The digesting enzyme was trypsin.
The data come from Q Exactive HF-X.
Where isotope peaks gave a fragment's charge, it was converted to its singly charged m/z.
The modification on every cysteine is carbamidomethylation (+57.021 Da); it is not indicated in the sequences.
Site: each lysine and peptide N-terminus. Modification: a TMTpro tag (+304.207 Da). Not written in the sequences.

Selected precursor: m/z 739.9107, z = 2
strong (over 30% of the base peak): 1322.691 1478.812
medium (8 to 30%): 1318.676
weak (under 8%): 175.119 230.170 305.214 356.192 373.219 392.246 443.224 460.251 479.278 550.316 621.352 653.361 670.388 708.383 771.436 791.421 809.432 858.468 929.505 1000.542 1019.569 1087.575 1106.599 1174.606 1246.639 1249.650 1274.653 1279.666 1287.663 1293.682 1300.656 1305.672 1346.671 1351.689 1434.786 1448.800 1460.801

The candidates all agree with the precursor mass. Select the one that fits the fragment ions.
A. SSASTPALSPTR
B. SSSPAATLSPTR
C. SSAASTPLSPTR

Option C, SSAASTPLSPTR.

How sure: 99%
Ions assigned: 175.119 y1, 305.214 tag ion, 356.192 y3-NH3, 373.219 y3, 392.246 b1, 443.224 y4-NH3, 460.251 y4, 479.278 b2, 550.316 b3, 621.352 b4, 653.361 y6-NH3, 670.388 y6, 708.383 b5, 771.436 y7, 791.421 b6-H2O, 809.432 b6, 858.468 y8, 929.505 y9, 1000.542 y10, 1019.569 b8, 1087.575 y11, 1106.599 b9, 1478.812 p